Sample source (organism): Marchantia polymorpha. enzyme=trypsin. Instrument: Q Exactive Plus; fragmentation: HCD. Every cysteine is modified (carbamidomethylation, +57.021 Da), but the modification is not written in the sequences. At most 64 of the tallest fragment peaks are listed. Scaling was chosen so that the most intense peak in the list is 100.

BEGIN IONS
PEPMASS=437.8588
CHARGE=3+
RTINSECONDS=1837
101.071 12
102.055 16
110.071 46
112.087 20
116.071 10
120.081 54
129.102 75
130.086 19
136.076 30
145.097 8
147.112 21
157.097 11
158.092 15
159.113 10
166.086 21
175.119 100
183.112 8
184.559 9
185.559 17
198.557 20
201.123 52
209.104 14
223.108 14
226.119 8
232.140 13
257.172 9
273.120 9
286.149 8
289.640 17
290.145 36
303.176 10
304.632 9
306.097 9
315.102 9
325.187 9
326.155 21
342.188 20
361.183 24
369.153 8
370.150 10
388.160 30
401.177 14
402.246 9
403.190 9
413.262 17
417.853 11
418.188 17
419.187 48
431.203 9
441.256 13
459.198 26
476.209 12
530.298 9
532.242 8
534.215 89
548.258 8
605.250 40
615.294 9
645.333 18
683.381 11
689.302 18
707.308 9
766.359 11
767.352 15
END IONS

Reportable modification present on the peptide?
None to report.

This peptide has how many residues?
The peptide is 11 residues long.

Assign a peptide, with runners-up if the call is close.
SYHAFTADEDR, probability 99%

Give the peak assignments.
  102.055 immonium E
  110.071 immonium H
  112.087 immonium R-NH3
  120.081 immonium F
  136.076 immonium Y
  158.092 y1-NH3
  175.119 y1
  209.104 HA internal
  223.108 a2
  273.120 y2-NH3
  290.145 y2
  370.150 b3-H2O
  388.160 b3
  401.177 y3-H2O
  419.187 y3
  431.203 a4
  459.198 b4
  534.215 y4
  605.250 y5
  689.302 b6-H2O
  707.308 b6

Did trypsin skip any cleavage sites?
No missed sites.